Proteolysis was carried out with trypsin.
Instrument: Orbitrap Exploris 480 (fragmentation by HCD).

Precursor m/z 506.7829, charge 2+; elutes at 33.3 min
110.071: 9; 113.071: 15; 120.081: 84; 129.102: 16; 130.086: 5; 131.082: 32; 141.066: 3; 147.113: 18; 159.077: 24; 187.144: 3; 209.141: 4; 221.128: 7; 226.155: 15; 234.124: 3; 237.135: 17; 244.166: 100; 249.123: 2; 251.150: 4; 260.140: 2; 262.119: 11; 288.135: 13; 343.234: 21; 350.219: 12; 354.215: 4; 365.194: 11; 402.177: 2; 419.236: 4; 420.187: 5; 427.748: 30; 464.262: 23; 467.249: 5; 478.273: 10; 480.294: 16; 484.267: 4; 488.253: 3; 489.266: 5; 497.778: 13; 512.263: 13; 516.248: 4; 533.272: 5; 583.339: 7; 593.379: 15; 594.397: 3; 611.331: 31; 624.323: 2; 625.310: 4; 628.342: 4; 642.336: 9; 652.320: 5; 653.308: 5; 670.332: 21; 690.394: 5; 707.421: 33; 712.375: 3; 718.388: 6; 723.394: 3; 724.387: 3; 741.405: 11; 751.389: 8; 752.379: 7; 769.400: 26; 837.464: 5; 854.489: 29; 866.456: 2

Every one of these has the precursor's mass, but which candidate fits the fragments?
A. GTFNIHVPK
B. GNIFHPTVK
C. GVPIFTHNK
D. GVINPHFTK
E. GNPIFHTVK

A
For the b and y ions, the match counts are 16 for A, 3 for B, 3 for C, 3 for D and 3 for E.

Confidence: 99%
Identified fragments:
110.071 → imm(H)
120.081 → imm(F)
129.102 → y1-H2O
130.086 → y1-NH3
131.082 → a2
141.066 → b2-H2O
147.113 → y1
159.077 → b2
209.141 → int(HV-CO)
221.128 → int(TF-CO)
226.155 → y2-H2O
234.124 → int(FN-CO)
237.135 → int(HV)
244.166 → y2
249.123 → int(TF)
251.150 → int(IH)
262.119 → int(FN)
288.135 → b3-H2O
343.234 → y3
350.219 → int(IHV)
354.215 → y6++
365.194 → int(NIH)
402.177 → b4-H2O
419.236 → y7-NH3++
420.187 → b4
427.748 → y7++
464.262 → int(NIHV)
478.273 → y8++
480.294 → y4
497.778 → prec-H2O++
512.263 → int(FNIH)
516.248 → b5-NH3
533.272 → b5
593.379 → y5
642.336 → a6
652.320 → b6-H2O
653.308 → b6-NH3
670.332 → b6
690.394 → y6-NH3
707.421 → y6
741.405 → a7
751.389 → b7-H2O
752.379 → b7-NH3
769.400 → b7
837.464 → y7-NH3
854.489 → y7
866.456 → b8